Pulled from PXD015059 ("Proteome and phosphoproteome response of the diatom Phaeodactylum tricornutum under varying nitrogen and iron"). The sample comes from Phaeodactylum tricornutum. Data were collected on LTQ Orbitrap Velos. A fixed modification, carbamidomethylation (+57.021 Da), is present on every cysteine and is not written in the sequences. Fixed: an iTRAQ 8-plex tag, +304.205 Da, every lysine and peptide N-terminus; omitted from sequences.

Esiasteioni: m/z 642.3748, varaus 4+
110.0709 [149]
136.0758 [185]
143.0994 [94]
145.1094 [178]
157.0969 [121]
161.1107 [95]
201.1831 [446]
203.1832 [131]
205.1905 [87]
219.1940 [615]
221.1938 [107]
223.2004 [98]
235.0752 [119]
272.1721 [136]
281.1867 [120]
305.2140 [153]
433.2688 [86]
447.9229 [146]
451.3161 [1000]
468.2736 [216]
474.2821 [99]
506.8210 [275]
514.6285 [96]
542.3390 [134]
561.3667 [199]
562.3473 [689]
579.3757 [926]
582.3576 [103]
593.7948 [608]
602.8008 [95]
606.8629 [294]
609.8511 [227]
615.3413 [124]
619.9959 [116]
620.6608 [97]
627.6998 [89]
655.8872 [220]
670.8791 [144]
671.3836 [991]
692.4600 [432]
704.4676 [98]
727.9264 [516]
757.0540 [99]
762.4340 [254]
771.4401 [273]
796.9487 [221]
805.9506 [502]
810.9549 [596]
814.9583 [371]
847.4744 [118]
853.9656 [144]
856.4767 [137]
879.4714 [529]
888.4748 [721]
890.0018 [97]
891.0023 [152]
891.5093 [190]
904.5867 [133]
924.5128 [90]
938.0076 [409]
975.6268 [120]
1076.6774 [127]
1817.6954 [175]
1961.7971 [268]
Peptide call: QFKAEEISSM[Oxidation]VLQK
Certainty: 0.99
Modifications: oxidation on M10
Formula: C93[13C]21H192N27[15N]3O33S
Cleavages seen: 12 of 13
Neutral mass: 2565.470 Da
Order taken from the database: F2-K3
Fragment assignments: 235.0752 [SM[Oxidation] internal], 305.2140 [whole tag], 433.2688 [b1], 451.3161 [y1], 506.8210 [b3^2+], 542.3390 [b4^2+], 561.3667 [y2-H2O], 579.3757 [y2], 606.8629 [b5^2+], 671.3836 [b6^2+], 692.4600 [y3], 727.9264 [b7^2+], 762.4340 [b8-H2O^2+], 771.4401 [b8^2+], 805.9506 [b9-H2O^2+], 814.9583 [b9^2+], 879.4714 [b10-H2O^2+], 888.4748 [b10^2+], 938.0076 [b11^2+]